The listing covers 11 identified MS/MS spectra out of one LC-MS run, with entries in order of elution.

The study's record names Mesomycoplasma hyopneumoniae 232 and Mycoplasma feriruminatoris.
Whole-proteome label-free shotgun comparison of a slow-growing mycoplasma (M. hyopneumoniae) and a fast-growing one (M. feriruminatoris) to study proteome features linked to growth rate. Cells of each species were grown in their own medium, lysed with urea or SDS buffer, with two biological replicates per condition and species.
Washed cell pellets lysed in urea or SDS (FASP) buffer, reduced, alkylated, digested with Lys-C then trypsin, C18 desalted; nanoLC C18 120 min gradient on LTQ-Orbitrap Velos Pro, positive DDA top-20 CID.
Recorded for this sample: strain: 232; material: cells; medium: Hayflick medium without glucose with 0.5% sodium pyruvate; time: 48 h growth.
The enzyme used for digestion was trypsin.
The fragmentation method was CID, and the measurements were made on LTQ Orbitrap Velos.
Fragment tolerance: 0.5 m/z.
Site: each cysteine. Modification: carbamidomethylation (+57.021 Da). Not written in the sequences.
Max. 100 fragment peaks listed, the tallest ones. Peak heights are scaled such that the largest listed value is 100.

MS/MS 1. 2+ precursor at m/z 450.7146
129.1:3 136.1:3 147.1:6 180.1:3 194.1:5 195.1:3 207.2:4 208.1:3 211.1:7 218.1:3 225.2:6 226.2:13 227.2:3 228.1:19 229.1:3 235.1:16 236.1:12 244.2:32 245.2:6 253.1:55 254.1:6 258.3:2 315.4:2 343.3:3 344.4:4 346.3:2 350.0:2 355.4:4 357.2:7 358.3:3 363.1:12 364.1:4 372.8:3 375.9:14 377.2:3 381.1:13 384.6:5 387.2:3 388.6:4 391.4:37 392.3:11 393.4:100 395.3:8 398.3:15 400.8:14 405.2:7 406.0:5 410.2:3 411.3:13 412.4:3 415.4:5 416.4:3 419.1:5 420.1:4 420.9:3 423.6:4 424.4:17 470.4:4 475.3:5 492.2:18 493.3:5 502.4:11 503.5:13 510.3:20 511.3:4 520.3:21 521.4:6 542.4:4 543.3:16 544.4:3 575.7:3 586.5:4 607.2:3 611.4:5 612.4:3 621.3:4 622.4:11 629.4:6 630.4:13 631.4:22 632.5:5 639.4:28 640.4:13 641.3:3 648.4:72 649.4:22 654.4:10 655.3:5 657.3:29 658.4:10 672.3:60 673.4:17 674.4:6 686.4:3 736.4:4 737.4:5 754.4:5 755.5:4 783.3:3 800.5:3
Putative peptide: DHQEFPK
Confidence: secure
Calculated mass: 899.4137 Da
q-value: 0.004
Protein's organism: Mesomycoplasma hyopneumoniae
Neutral mass: 899.415 Da
Residues whose order the peaks leave open: none
Interpreted peaks: y1-18 at 129.1; y1 at 147.1; a2 at 225.2; y2-18 at 226.2; b2-18 at 235.1; y2 at 244.2; b2 at 253.1; b3-18 at 363.1; b3 at 381.1; y3 at 391.4; y3 M+1 at 392.3; y6(2+) at 393.4; b4-18 at 492.2; b4 at 510.3; b4 M+1 at 511.3; y4 at 520.3; y4 M+1 at 521.4; y5-18 at 630.4; y5-17 at 631.4; y5-17 M+1 at 632.5; b5-18 at 639.4; b5-18 M+1 at 640.4; y5 at 648.4; y5 M+1 at 649.4; b5 at 657.3; b5 M+1 at 658.4; b6-18 at 736.4; b6-17 at 737.4; b6 at 754.4

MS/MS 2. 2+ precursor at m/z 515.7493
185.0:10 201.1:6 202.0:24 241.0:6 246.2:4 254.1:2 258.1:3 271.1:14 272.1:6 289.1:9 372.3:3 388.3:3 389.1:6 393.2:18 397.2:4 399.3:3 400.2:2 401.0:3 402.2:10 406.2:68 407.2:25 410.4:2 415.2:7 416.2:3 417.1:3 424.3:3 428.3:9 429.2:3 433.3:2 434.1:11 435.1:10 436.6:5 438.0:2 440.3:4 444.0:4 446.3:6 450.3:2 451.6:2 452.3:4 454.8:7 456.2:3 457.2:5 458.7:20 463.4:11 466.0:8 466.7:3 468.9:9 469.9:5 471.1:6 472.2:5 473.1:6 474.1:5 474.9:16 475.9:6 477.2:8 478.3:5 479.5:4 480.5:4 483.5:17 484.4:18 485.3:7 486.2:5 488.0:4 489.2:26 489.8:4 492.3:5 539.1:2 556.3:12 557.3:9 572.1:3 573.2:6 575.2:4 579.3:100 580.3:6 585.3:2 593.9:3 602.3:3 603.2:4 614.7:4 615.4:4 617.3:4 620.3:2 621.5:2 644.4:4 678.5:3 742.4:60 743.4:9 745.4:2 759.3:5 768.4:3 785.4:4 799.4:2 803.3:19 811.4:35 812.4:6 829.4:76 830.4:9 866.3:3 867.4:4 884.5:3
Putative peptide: SNSYSVM[+15.9949]VK
Confidence: secure
Calculated mass: 1029.4801 Da
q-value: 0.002
Protein's organism: Mesomycoplasma hyopneumoniae
Neutral mass: 1029.484 Da
Residues whose order the peaks leave open: S1-N2, V8-K9
Interpreted peaks: b2-17 at 185.0; b2 at 202.0; y2 at 246.2; b3-18 at 271.1; b3 at 289.1; y3 at 393.2; y7-18(2+) at 406.2; b4-18 at 434.1; y8-18(2+) at 463.4; y4 at 492.3; b5 at 539.1; y5 at 579.3; y5 M+1 at 580.3; b6-18 at 620.3; y6 at 742.4; y6 M+1 at 743.4; b7 at 785.4; y7-18 at 811.4; y7 at 829.4; y7 M+1 at 830.4; b8-18 at 866.3; b8-17 at 867.4

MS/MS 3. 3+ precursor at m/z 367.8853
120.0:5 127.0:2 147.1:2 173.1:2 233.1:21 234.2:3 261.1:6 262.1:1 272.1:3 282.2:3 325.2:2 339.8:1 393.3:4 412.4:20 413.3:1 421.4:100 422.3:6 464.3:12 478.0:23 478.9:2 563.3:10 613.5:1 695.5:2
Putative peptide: FIEVNRPVK
Confidence: probable
Calculated mass: 1100.6342 Da
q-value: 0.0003
Protein's organism: Mesomycoplasma hyopneumoniae
Neutral mass: 1100.634 Da
Residues whose order the peaks leave open: E3-K9
Interpreted peaks: a2 at 233.1; b2 at 261.1; y7-18(2+) at 412.4; y7(2+) at 421.4; y8(2+) at 478.0

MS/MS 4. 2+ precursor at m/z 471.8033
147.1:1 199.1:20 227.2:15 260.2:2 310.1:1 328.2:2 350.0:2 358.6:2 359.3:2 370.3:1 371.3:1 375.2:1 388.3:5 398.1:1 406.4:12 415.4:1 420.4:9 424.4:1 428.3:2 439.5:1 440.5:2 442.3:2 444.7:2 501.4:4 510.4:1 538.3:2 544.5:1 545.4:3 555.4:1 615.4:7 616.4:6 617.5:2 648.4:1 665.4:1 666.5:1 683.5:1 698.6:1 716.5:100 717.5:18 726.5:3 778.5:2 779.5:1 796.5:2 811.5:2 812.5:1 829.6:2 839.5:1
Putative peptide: LITNIQLK
Confidence: secure
Calculated mass: 941.5910 Da
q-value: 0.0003
Protein's organism: Mesomycoplasma hyopneumoniae
Neutral mass: 941.592 Da
Residues whose order the peaks leave open: L7-K8
Interpreted peaks: a2 at 199.1; b2 at 227.2; y2 at 260.2; y6(2+) at 358.6; y3 at 388.3; y7-18(2+) at 406.4; y4 at 501.4; y5 at 615.4; y6 at 716.5; y6 M+1 at 717.5; y7 at 829.6

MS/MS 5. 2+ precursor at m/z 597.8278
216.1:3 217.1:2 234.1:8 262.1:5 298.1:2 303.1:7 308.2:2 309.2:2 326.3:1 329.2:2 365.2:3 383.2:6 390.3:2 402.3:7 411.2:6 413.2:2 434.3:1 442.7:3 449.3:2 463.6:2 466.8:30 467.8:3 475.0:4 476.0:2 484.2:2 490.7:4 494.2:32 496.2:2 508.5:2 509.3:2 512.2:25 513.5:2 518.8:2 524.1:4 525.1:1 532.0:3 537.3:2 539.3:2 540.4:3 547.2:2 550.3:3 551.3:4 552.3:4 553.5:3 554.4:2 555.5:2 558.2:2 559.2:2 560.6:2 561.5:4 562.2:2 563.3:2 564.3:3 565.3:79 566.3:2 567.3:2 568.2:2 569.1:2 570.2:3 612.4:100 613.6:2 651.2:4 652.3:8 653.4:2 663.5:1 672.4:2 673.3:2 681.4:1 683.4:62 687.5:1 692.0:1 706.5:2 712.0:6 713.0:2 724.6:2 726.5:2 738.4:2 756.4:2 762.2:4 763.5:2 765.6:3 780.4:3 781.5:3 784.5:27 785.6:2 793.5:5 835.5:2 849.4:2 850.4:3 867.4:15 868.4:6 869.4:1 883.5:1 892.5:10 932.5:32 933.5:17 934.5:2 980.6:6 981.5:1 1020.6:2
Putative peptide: [-17.0265]-QGEITAPIVGAR
Confidence: secure
Calculated mass: 1193.6404 Da
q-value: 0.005
Protein's organism: Mesomycoplasma hyopneumoniae
Neutral mass: 1193.641 Da
Residues whose order the peaks leave open: Q1-I4, P7-I8, G10-R12
Interpreted peaks: y3 at 303.1; a4 at 383.2; y4 at 402.3; b4 at 411.2; a5 at 484.2; b5-18 at 494.2; b5 at 512.2; b6-18 at 565.3; y6 at 612.4; y6 M+1 at 613.6; a7 at 652.3; y7 at 683.4; y8 at 784.5; y8 M+1 at 785.6; b8 at 793.5; b9 at 892.5; b10-17 at 932.5; b10-17 M+1 at 933.5

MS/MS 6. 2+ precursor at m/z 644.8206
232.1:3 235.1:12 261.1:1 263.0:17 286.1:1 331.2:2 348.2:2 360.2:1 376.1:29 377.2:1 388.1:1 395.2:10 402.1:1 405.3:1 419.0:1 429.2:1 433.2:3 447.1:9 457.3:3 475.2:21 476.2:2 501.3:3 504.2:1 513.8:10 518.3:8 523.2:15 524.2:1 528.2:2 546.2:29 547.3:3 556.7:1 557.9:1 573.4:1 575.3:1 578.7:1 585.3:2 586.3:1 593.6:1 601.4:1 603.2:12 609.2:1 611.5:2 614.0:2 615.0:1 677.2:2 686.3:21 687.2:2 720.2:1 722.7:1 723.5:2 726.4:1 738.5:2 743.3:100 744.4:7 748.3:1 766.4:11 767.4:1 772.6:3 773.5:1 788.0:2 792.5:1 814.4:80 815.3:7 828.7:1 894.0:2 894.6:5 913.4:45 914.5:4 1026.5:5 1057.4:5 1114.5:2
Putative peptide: DFIVAGYQYGR
Confidence: secure
Calculated mass: 1287.6248 Da
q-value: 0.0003
Protein's organism: Mesomycoplasma hyopneumoniae
Neutral mass: 1287.627 Da
Residues whose order the peaks leave open: D1-F2, G10-R11
Interpreted peaks: y2 at 232.1; a2 at 235.1; b2 at 263.0; a3 at 348.2; b3 at 376.1; y3 at 395.2; a4 at 447.1; b4 at 475.2; b4 M+1 at 476.2; y9(2+) at 513.8; a5 at 518.3; y4 at 523.2; y4 M+1 at 524.2; b5-18 at 528.2; b5 at 546.2; b5 M+1 at 547.3; b6 at 603.2; y5 at 686.3; y5 M+1 at 687.2; y6 at 743.3; y6 M+1 at 744.4; b7 at 766.4; b7 M+1 at 767.4; y7 at 814.4; y7 M+1 at 815.3; b8 at 894.6; y8 at 913.4; y8 M+1 at 914.5; y9 at 1026.5; b9 at 1057.4

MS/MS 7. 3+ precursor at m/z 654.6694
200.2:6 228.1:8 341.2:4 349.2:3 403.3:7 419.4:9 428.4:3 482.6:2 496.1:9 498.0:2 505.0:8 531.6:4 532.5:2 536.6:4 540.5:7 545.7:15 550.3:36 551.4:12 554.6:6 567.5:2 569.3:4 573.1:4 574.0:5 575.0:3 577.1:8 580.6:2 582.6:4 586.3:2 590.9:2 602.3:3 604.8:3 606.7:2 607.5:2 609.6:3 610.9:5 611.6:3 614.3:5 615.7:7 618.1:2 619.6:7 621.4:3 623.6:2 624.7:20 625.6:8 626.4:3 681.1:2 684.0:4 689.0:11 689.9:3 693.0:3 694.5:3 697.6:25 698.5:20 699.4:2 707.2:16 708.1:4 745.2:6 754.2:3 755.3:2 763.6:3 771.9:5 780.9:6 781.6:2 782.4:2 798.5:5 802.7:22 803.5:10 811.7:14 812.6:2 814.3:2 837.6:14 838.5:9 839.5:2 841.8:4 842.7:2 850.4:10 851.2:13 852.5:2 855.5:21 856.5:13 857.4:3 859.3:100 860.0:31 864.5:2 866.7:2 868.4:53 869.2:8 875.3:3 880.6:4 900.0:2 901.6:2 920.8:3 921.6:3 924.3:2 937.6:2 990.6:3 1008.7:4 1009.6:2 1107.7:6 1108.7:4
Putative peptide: NILDLTHNSVGTFFNNR
Confidence: probable
Calculated mass: 1960.9755 Da
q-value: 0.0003
Protein's organism: Mesomycoplasma hyopneumoniae
Neutral mass: 1960.986 Da
Residues whose order the peaks leave open: N1-I2, D4-S9, T12-F13, N15-R17
Interpreted peaks: a2 at 200.2; b2 at 228.1; b3 at 341.2; y3 at 403.3; b9-18(2+) at 496.1; b9(2+) at 505.0; y4 at 550.3; b12-18(2+) at 624.7; y12(2+) or y5 at 697.6; b13(2+) at 707.2; y6 at 798.5; y14-18(2+) at 802.7; y14(2+) at 811.7; b15(2+) or y7-18 at 837.6; y7 at 855.5; y7 M+1 at 856.5; y15-18(2+) at 859.3; y15(2+) at 868.4; b9 at 1008.7; b9 M+1 at 1009.6; b10 at 1107.7; b10 M+1 at 1108.7

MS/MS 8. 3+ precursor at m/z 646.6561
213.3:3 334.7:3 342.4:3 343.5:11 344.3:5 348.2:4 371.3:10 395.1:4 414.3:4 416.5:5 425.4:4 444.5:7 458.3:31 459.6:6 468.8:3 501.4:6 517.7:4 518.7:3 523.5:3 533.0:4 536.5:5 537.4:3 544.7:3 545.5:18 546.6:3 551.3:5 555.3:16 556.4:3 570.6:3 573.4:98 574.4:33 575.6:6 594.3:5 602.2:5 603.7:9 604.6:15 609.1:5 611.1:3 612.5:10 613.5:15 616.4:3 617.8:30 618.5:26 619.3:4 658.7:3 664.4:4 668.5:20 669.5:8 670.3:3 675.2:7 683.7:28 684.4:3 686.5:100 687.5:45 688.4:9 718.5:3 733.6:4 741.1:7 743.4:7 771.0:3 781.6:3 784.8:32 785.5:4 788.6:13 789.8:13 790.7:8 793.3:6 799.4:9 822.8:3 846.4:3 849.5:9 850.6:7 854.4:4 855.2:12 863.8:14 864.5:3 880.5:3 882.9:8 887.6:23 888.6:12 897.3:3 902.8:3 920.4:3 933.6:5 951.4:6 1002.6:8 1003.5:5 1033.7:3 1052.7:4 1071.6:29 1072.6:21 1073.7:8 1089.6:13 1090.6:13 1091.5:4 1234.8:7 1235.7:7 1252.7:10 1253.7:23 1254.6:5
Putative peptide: VLELM[+15.9949]DAVDSYIDSPVR
Confidence: secure
Calculated mass: 1936.9452 Da
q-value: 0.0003
Protein's organism: Mesomycoplasma hyopneumoniae
Neutral mass: 1936.946 Da
Residues whose order the peaks leave open: V1-L2, E3-A7, P15-R17
Interpreted peaks: b2 at 213.3; y3 at 371.3; y4 at 458.3; y8(2+) at 468.8; b10(2+) at 545.5; y5-18 at 555.3; y5-18 M+1 at 556.4; y5 at 573.4; y5 M+1 at 574.4; b11-18(2+) at 617.8; y6-18 at 668.5; b12(2+) at 683.7; y6 at 686.5; y6 M+1 at 687.5; b14(2+) at 784.8; b7 at 788.6; y7 at 849.5; y15(2+) at 863.8; b8 at 887.6; b8 M+1 at 888.6; b9 at 1002.6; b9 M+1 at 1003.5; b10-18 at 1071.6; b10-18 M+1 at 1072.6; b10 at 1089.6; b11 at 1252.7

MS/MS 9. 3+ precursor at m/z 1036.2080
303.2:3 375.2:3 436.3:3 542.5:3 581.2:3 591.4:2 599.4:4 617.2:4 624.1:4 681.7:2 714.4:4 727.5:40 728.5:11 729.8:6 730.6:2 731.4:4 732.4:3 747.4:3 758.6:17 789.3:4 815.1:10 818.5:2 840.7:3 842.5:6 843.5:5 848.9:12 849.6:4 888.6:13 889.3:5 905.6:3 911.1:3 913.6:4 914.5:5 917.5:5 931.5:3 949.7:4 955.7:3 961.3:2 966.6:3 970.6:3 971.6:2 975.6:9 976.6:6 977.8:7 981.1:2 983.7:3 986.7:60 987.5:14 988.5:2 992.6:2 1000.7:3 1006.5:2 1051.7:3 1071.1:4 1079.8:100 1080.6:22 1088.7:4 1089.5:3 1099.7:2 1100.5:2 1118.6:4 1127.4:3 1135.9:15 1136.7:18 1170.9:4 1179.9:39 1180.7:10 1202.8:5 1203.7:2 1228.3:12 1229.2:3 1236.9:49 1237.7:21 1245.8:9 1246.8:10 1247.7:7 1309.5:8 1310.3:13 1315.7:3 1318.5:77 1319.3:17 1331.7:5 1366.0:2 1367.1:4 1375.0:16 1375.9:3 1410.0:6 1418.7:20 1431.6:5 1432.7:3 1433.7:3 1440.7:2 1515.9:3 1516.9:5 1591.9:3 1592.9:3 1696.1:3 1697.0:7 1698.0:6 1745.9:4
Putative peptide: ASLSLYNSLGEPVFLGPDYQLDPVLDRK
Confidence: secure
Calculated mass: 3105.6023 Da
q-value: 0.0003
Neutral mass: 3105.602 Da
Residues whose order the peaks leave open: A1-S4, S8-L9, P12-V13, G16-P17, Y19-Q20, P23-D26, R27-K28
Interpreted peaks: y2 at 303.2; y6 at 727.5; y6 M+1 at 728.5; y13(2+) at 758.6; y14(2+) at 815.1; b8-18 at 818.5; y7 at 842.5; y15(2+) at 888.6; b9 at 949.7; y8 at 955.7; y17(2+) at 986.7; b10 at 1006.5; y19(2+) at 1079.8; b11-17 at 1118.6; y20(2+) or b11 at 1135.9; y21(2+) at 1179.9; y22(2+) at 1236.9; y10 at 1246.8; y10 M+1 at 1247.7; y23(2+) at 1318.5; b13 at 1331.7; y24(2+) at 1375.0; y13 at 1515.9; b15 at 1591.9; b15 M+1 at 1592.9; b17 at 1745.9

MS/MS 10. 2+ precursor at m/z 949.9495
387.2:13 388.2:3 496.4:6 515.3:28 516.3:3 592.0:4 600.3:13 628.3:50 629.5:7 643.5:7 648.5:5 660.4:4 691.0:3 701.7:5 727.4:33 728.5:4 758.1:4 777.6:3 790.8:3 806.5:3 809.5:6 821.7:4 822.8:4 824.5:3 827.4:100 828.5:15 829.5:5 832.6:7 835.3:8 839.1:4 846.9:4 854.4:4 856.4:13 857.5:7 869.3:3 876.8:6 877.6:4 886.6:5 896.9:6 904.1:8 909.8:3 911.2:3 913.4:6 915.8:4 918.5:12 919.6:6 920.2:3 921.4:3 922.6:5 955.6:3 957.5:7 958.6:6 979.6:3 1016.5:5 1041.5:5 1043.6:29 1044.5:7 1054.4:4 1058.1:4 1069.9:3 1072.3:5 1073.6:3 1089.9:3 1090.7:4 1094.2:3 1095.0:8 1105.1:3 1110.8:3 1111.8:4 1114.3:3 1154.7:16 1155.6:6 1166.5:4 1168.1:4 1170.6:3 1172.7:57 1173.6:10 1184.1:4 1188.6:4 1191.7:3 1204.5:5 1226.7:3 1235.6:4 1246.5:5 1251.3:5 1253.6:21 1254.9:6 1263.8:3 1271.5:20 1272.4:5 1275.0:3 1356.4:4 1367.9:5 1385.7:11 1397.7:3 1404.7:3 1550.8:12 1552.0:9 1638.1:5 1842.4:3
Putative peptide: [-17.0265]-QFQQIVETDPSFFSSR
Confidence: secure
Calculated mass: 1897.8846 Da
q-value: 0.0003
Protein's organism: Mesomycoplasma hyopneumoniae
Neutral mass: 1897.884 Da
Residues whose order the peaks leave open: Q1-Q3, P10-F12, S14-R16
Interpreted peaks: b3 at 387.2; b3 M+1 at 388.2; y4 at 496.4; b4 at 515.3; b4 M+1 at 516.3; a5 at 600.3; b5 at 628.3; b5 M+1 at 629.5; b6 at 727.4; b6 M+1 at 728.5; y7-18 at 809.5; y7 at 827.4; b7 at 856.4; b7 M+1 at 857.5; b8 at 957.5; y9 at 1043.6; y10 at 1172.7; y10 M+1 at 1173.6; y11-18 at 1253.6; y11 at 1271.5; y11 M+1 at 1272.4; b12-18 at 1385.7; b13 at 1550.8

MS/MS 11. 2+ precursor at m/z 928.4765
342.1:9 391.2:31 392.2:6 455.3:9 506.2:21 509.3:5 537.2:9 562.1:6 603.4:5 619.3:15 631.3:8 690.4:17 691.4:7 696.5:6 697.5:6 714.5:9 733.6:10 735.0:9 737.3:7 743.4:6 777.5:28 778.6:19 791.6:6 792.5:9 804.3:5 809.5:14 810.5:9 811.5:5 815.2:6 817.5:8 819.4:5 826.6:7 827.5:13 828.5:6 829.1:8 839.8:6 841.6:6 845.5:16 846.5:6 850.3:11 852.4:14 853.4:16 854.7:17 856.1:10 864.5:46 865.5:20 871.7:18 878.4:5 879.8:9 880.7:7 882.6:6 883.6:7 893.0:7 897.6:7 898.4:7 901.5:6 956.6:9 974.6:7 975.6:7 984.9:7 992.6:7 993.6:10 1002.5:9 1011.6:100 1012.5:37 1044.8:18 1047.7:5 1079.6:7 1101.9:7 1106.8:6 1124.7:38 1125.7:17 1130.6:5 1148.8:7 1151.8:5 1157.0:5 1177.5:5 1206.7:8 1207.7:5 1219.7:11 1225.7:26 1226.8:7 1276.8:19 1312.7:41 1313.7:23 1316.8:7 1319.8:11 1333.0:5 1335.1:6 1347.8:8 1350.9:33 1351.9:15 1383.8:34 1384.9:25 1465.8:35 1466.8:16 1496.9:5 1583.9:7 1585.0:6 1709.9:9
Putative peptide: NASSIASTIFSSALDPFK
Confidence: secure
Calculated mass: 1854.9363 Da
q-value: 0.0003
Protein's organism: Mesomycoplasma hyopneumoniae
Neutral mass: 1854.938 Da
Residues whose order the peaks leave open: A2-S3, P16-F17
Interpreted peaks: b4-18 at 342.1; y3 at 391.2; y3 M+1 at 392.2; b5-18 at 455.3; y4 or y9(2+) at 506.2; a7 at 603.4; y5 at 619.3; b7 at 631.3; y6 at 690.4; y6 M+1 at 691.4; b8-18 at 714.5; y7 at 777.5; y15(2+) at 792.5; b9-18 at 827.5; b9 at 845.5; y8 at 864.5; y8 M+1 at 865.5; y17(2+) at 871.7; b10-18 at 974.6; b10 at 992.6; y9-18 at 993.6; y9 at 1011.6; y9 M+1 at 1012.5; b11 at 1079.6; y10 at 1124.7; y10 M+1 at 1125.7; b13-18 at 1219.7; y11 at 1225.7; y11 M+1 at 1226.8; y12 at 1312.7; y12 M+1 at 1313.7; b14 at 1350.9; b14 M+1 at 1351.9; y13 at 1383.8; y13 M+1 at 1384.9; b15 at 1465.8; b15 M+1 at 1466.8; y14 at 1496.9; y15 at 1583.9; y15 M+1 at 1585.0; b17 at 1709.9